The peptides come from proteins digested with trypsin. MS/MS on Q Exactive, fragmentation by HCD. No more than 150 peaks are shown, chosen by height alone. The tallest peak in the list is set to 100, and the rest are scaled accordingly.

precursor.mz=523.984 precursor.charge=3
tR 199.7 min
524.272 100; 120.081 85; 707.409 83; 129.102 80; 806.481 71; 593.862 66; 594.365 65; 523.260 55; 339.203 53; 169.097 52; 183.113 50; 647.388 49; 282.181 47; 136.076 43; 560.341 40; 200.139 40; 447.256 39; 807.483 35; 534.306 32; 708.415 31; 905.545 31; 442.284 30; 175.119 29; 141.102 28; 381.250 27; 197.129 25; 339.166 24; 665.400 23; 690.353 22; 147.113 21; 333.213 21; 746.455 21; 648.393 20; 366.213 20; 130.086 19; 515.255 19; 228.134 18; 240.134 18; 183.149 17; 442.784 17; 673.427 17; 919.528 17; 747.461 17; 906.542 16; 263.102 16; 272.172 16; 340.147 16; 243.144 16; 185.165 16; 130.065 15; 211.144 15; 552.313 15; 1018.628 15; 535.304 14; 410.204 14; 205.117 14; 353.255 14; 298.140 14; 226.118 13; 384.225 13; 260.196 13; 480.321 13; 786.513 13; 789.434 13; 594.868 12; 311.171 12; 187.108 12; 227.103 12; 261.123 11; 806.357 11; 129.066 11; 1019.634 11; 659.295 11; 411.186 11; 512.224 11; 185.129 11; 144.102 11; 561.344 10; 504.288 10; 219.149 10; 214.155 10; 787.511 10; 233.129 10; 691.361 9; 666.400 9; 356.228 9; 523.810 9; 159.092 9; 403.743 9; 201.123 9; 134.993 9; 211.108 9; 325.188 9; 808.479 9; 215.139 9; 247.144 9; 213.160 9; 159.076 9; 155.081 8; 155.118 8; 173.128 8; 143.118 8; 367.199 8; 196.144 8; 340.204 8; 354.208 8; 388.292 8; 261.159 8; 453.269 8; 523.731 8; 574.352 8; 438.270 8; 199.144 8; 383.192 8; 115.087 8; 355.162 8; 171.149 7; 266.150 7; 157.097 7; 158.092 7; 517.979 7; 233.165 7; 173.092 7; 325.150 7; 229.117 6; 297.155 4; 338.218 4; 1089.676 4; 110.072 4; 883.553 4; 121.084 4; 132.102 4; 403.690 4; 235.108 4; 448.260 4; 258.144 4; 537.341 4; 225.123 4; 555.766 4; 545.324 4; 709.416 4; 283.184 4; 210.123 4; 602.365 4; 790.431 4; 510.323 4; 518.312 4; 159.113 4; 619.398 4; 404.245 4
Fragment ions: imm F 120.081; y5 707.409; y1-H2O 129.102; y6 806.481; y10²⁺ 593.862; y10²⁺ M+1 594.365; b7-H2O 647.388; int PAL 282.181; y4 560.341; a2 200.139; y3 447.256; y6 M+1 807.483; b6-H2O 534.306; y5 M+1 708.415; y7 905.545; int VPAL 381.250; b7 665.400; y1 147.113; y2 333.213; b8-H2O 746.455; b7-H2O M+1 648.393; b4-H2O 366.213; y1-NH3 130.086; b2 228.134; b8-H2O M+1 747.461; y7 M+1 906.542; b6 552.313; y8 1018.628; b6-H2O M+1 535.304; b4 384.225; int PALVV 480.321; y10²⁺ M+2 594.868; y8 M+1 1019.634; y4 M+1 561.344; b7 M+1 666.400; a4 356.228; y6²⁺ 403.743; b2-NH3 211.108; int GVPA 325.188; y6 M+2 808.479; b4-NH3 367.199; y5²⁺ 354.208; precursor-H2O³⁺ 517.979; y9 1089.676; imm F M+1 121.084; y3 M+1 448.260; y5 M+2 709.416; int PAL M+1 283.184; b2-H2O 210.123; precursor-H2O³⁺ M+1 518.312; y6²⁺ M+1 404.245
Top candidate: QVGVPALVVFLNK[Carboxymethyl]K
How sure: 75%
Observed mass: 1568.930 Da